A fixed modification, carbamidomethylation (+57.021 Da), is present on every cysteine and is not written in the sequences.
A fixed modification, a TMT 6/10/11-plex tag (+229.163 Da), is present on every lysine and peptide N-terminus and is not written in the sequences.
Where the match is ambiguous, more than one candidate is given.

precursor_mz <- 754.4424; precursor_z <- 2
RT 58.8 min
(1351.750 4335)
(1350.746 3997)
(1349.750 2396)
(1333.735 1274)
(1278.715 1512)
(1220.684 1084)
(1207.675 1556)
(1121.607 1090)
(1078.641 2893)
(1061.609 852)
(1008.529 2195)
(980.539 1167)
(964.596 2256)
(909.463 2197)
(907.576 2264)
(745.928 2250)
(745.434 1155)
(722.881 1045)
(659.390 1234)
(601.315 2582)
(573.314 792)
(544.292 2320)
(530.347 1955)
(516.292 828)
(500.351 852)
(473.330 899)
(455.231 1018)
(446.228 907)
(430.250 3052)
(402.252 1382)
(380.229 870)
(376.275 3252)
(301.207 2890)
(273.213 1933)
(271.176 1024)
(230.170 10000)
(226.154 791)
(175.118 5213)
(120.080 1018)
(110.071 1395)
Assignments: 175.118 = y1, 230.170 = whole tag, 271.176 = y2-17, 273.213 = a1, 301.207 = b1, 402.252 = a2, 430.250 = b2, 500.351 = y4, 516.292 = a3, 544.292 = b3, 601.315 = b4, 745.434 = parent-18(2+), 745.928 = parent-17(2+), 907.576 = y9, 909.463 = b8, 964.596 = y10, 980.539 = a9, 1008.529 = b9, 1061.609 = y11-17, 1078.641 = y11, 1121.607 = b10, 1207.675 = y12, 1220.684 = b11
Sequences that fit:
- AENGPGPGVLVLR | very strong, 99%
Modifications: only the fixed ones
Molecular formula: C64[13C]4H115N18[15N]O19
Calculated monoisotopic mass: 1506.8721 Da
Precursor error: -1.2 ppm
Neutral mass: 1506.870 Da

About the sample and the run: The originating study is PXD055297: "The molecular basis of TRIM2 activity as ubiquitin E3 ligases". Organisms in this study: Homo sapiens and Mus musculus. Conditions of this sample: method: TMT isobaric labelling, high pH reversed-phase fractionation, nanoLC-MS/MS DDA; fraction: fraction 10. Peptides were produced with trypsin as the protease. The experiment used HCD for fragmentation.